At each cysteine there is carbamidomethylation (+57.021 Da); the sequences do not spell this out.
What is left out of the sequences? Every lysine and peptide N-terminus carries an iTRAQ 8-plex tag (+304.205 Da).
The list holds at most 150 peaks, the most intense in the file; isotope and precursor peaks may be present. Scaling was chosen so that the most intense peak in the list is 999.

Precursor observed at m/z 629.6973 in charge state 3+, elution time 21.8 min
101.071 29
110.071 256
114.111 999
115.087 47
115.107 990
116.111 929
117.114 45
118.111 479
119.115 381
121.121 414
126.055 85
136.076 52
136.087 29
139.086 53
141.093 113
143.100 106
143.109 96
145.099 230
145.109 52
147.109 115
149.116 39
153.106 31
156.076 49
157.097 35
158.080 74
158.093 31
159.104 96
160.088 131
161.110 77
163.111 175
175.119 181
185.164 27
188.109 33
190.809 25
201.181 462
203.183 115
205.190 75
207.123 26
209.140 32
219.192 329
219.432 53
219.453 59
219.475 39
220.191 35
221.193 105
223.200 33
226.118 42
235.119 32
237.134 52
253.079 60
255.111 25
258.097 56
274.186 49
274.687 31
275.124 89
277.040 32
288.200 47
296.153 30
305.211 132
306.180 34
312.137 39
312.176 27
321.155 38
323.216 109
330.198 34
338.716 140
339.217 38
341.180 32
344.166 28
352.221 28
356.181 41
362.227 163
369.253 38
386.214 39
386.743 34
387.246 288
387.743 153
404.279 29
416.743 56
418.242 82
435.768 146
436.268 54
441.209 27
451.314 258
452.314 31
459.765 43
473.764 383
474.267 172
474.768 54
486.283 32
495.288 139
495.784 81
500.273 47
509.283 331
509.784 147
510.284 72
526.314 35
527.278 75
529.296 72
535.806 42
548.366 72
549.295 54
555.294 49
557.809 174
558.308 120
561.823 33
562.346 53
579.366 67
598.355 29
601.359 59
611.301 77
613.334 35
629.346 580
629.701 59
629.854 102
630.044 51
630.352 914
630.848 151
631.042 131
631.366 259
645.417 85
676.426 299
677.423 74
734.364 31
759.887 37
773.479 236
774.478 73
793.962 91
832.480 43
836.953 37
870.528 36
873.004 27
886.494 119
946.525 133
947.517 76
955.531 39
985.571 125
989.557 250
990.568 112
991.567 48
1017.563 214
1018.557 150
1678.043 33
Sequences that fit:
1. RLEENAPPPQK (very strong, 99%)
Chemical formula: C69[13C]14H139N23[15N]2O24 | Theoretical neutral mass: 1886.0835 Da | Error: -7.1 ppm | Matched intensity: 49% | Backbone bonds with an ion: 8 of 10 | From protein: Uncharacterized protein (C7M84_019095, A0A3R7NP54) | Organism: Penaeus vannamei
Fragment matches: 101.071 -> imm(Q), 114.111 -> reporter, 115.107 -> reporter, 116.111 -> reporter, 117.114 -> reporter, 118.111 -> reporter, 119.115 -> reporter, 121.121 -> reporter, 305.211 -> whole tag, 330.198 -> y3-NH3²⁺, 338.716 -> y3²⁺, 339.217 -> y3²⁺ isotope, 352.221 -> b3²⁺, 387.246 -> y4²⁺, 416.743 -> b4²⁺, 435.768 -> y5²⁺, 436.268 -> y5²⁺ isotope, 451.314 -> y1, 452.314 -> y1 isotope, 473.764 -> b5²⁺, 474.267 -> b5²⁺ isotope, 474.768 -> b5²⁺ 2nd isotope, 500.273 -> b6-H2O²⁺, 509.283 -> b6²⁺, 509.784 -> b6²⁺ isotope, 510.284 -> b6²⁺ 2nd isotope, 549.295 -> b7-NH3²⁺, 557.809 -> b7²⁺, 558.308 -> b7²⁺ isotope, 562.346 -> y2-NH3, 579.366 -> y2, 629.701 -> precursor³⁺, 676.426 -> y3, 773.479 -> y4, 774.478 -> y4 isotope, 832.480 -> b4, 870.528 -> y5, 946.525 -> b5, 989.557 -> a6, 990.568 -> a6 isotope, 991.567 -> a6 2nd isotope, 1017.563 -> b6

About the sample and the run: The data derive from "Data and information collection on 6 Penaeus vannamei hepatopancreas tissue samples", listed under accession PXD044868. The sample was obtained from Penaeus vannamei. Conditions of this sample: material: hepatopancreas; treatment: white spot syndrome virus infection; time: 12 h post infection. Proteolysis was carried out with trypsin. Mass spectrometer used: Q Exactive HF.